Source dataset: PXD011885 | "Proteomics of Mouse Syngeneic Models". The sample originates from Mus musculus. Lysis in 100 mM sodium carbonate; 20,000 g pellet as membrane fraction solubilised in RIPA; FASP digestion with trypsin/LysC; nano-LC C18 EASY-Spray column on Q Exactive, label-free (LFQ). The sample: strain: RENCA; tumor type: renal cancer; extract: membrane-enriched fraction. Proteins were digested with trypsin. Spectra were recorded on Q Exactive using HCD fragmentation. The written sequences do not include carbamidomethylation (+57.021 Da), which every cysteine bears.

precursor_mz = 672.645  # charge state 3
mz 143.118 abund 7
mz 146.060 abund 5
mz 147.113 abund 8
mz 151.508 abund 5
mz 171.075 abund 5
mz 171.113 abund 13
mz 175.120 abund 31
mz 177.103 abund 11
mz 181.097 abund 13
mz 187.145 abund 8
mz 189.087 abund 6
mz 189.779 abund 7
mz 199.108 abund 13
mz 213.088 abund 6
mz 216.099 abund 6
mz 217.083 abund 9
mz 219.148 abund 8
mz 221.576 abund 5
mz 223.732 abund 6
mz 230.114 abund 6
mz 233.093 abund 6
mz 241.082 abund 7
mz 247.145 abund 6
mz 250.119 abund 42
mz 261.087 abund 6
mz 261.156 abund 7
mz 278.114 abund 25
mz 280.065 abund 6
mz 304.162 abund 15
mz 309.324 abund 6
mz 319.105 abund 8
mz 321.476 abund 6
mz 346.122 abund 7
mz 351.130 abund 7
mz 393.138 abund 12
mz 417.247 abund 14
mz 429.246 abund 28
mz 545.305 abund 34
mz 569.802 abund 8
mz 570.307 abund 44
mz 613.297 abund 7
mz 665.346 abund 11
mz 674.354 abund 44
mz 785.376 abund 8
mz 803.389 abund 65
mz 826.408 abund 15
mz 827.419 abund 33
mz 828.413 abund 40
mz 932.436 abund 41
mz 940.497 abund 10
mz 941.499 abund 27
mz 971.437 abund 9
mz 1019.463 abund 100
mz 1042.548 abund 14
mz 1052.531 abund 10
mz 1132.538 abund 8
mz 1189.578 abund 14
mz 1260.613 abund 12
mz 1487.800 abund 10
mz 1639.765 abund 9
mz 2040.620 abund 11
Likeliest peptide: NYDVYTAGLSEEEQLER
Reliability: near certain, 99%
PTMs: none; Molecular formula: C86H130N22O34; Share of listed intensity explained: 53%; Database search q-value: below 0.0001; Residues the ladder does not order: N1-Y2, V4-T6
Annotated peaks:
143.118: internal GL-CO
171.113: internal GL
175.120: y(1)
189.087: internal SE-CO
217.083: internal SE
230.114: internal TAG
250.119: a(2)
261.087: b(2)-NH3
278.114: b(2)
304.162: y(2)
393.138: b(3)
417.247: y(3)
545.305: y(4)
674.354: y(5)
785.376: y(6)-H2O
803.389: y(6)
932.436: y(7)
1019.463: y(8)
1132.538: y(9)
1189.578: y(10)
1260.613: y(11)